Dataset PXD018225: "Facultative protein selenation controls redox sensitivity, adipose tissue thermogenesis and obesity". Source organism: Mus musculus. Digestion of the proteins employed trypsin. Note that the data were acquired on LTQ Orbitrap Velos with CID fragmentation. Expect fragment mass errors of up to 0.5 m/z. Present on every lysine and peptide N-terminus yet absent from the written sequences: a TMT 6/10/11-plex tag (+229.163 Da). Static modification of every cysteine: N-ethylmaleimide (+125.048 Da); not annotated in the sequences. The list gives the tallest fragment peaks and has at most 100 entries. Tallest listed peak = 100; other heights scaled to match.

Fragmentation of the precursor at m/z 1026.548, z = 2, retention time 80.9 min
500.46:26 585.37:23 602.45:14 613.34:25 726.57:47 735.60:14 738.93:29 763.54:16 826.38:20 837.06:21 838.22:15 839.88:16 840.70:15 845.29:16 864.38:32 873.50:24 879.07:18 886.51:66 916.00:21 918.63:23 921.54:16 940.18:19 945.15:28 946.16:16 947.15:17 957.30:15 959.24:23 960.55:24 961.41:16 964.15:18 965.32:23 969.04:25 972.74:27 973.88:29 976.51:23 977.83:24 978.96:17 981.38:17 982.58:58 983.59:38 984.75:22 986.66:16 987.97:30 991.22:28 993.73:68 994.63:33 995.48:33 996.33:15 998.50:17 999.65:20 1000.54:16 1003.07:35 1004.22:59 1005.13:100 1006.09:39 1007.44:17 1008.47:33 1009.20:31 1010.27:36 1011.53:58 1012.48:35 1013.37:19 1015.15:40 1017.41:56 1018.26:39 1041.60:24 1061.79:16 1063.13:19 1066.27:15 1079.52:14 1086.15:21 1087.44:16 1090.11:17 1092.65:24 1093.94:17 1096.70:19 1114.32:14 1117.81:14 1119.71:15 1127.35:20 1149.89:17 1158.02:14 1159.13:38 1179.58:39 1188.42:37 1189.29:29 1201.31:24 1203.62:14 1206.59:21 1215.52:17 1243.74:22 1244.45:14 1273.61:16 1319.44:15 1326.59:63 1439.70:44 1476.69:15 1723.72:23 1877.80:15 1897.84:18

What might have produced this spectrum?
VGNILFSVETQTTEER
Probability correct: 99%
Could also be: none

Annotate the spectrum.
864.38 y7, 1092.65 y9, 1179.58 y10, 1326.59 y11, 1439.70 y12, 1723.72 y15, 613.34 b4, 726.57 b5, 873.50 b6, 960.55 b7, 1041.60 b8-H2O, 585.37 a4, 1017.41 parent-H2O++, 961.41 b7 isotope

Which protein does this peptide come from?
Tetratricopeptide repeat domain 13 (Ttc13, A0A1L1SSC7), residues 683 to 698.

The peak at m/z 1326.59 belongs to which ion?
m/z 1326.59 represents y11, namely the last 11 residues (FSVETQTTEER), charge 1+.

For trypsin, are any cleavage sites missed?
No site was missed.

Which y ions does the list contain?
y7, y9, y10, y11, y12 and y15.